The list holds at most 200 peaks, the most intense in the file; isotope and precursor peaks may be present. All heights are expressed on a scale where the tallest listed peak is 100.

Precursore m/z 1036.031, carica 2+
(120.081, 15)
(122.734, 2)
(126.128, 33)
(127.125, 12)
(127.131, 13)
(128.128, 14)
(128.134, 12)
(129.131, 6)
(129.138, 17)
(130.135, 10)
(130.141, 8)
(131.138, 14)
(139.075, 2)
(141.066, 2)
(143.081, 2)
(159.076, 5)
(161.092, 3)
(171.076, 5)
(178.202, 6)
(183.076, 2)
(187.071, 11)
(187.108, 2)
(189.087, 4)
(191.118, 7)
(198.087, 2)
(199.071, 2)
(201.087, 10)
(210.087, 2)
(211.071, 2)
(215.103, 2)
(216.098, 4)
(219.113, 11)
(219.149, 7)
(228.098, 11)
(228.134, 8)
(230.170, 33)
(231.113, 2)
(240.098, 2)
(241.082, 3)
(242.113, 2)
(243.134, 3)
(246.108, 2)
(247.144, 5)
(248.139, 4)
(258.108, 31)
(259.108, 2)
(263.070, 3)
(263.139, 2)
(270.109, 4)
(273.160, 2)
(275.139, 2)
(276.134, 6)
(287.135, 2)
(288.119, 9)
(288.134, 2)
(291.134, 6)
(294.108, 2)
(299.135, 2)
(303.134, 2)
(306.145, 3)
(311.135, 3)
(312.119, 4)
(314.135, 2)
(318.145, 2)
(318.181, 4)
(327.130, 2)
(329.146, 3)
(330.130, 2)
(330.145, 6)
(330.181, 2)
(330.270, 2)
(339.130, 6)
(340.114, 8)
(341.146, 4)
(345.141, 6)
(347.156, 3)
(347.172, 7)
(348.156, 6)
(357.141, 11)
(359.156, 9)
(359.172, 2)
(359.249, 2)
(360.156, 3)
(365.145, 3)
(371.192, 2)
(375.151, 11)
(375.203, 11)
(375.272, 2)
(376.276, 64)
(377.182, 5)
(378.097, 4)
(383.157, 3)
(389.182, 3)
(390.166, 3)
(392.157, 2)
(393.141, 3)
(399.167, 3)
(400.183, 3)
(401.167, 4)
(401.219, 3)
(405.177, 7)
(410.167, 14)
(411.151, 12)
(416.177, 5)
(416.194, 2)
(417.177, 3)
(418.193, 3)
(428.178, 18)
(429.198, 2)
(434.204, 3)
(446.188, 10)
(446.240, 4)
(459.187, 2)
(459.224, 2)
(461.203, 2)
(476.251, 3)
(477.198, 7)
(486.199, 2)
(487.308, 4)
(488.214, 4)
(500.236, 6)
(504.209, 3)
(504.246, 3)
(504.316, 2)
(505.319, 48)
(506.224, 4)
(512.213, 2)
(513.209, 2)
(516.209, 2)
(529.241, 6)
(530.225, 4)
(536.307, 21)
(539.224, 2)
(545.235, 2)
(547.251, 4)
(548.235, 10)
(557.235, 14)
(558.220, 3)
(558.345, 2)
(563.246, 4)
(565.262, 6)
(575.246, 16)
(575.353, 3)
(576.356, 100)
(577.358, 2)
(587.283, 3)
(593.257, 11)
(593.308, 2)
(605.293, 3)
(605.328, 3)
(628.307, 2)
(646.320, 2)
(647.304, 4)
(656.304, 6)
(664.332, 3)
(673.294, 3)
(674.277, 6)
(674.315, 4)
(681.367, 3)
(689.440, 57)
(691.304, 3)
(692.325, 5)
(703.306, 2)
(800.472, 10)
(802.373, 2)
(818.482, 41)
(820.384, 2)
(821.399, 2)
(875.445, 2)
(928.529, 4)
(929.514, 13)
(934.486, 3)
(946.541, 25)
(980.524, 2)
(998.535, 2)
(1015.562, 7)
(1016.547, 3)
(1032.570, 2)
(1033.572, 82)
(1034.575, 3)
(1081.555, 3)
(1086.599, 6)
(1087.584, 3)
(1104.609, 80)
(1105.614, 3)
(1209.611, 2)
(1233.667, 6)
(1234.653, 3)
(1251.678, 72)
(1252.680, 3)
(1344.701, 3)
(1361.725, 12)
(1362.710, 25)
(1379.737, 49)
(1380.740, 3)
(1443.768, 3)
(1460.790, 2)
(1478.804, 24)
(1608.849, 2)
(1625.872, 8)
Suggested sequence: STGEAFVQFASQEIAEK(tmt) (confidence 99%)
PTMs: a TMT 6/10/11-plex tag on K17; Elemental formula: C89[13C]4H144N21[15N]O31; Calculated mass: 2070.0472 Da; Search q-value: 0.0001; Measured neutral mass: 2070.047 Da
What each peak is: y1 (376.28), y2 (505.32), y3 (576.36), y4 (689.44), y5 (818.48), y6 (946.54), y7 (1033.57), y8 (1104.61), y9 (1251.68), y10 (1379.74), y11 (1478.80), y12 (1625.87), b2 (189.09), b3 (246.11), b4 (375.15), b5 (446.19), b6 (593.26), b7 (692.33), b8 (820.38), y1-NH3 (359.25), y2-H2O (487.31), y3-H2O (558.35), y5-H2O (800.47), y6-H2O (928.53), y6-NH3 (929.51), y7-H2O (1015.56), y7-NH3 (1016.55), y8-H2O (1086.60), y8-NH3 (1087.58), y9-H2O (1233.67), y9-NH3 (1234.65), y10-H2O (1361.73), y10-NH3 (1362.71), y10-H2O 2+ (681.37), y11-H2O (1460.79), y12-NH3 (1608.85), b2-H2O (171.08), b3-H2O (228.10), b4-H2O (357.14), b5-H2O (428.18), b6-H2O (575.25), b7-H2O (674.32), b8-H2O (802.37), a2 (161.09), a4 (347.16), a5 (418.19), a6 (565.26), a7 (664.33), internal TG-H2O (141.07), internal TG (159.08), internal EA-H2O (183.08), internal GE (187.07), internal AF-CO (191.12), internal SQ-H2O (198.09), internal EA (201.09), internal SQ (216.10), internal AF (219.11), internal FV-CO (219.15), internal VQ (228.13), internal QE-H2O (240.10), internal EI (243.13), internal FV (247.14), internal QF-CO (248.14), internal QE (258.11), internal TGE-H2O (270.11), internal QF (276.13), internal ASQ (287.14), internal TGE (288.12), internal FAS-H2O (288.13), internal FAS (306.15), internal AFV (318.18), internal SQE-H2O (327.13), internal EAF-H2O (330.15), internal SQE (345.14), internal QFA (347.17), internal EAF (348.16), internal TGEA (359.16), internal QEI (371.19), internal FVQ (375.20), internal GEAF (405.18), internal ASQE (416.18), internal QFAS (434.20), internal AFVQ (446.24), F immonium (120.08), cleaved tag (230.17), reporter (126.13), reporter (127.13), reporter (127.13), reporter (128.13), reporter (128.13), reporter (129.13), reporter (129.14), reporter (130.14), reporter (130.14), reporter (131.14), y3 isotope (577.36), y7 isotope (1034.58), y8 isotope (1105.61), y9 isotope (1252.68), y10 isotope (1380.74)

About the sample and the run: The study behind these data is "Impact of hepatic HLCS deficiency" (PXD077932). Sampled organism(s): Mus musculus. Recorded for this sample: run type: fraction series; material: liver; genotype: Hlcs floxed; time: 24 h fasted; tmt mix: eGFP-injected control and iCre-injected Hlcs liver knockout; fraction: 18. Cleaved with trypsin. How were the spectra acquired? On Orbitrap Fusion Lumos, using HCD.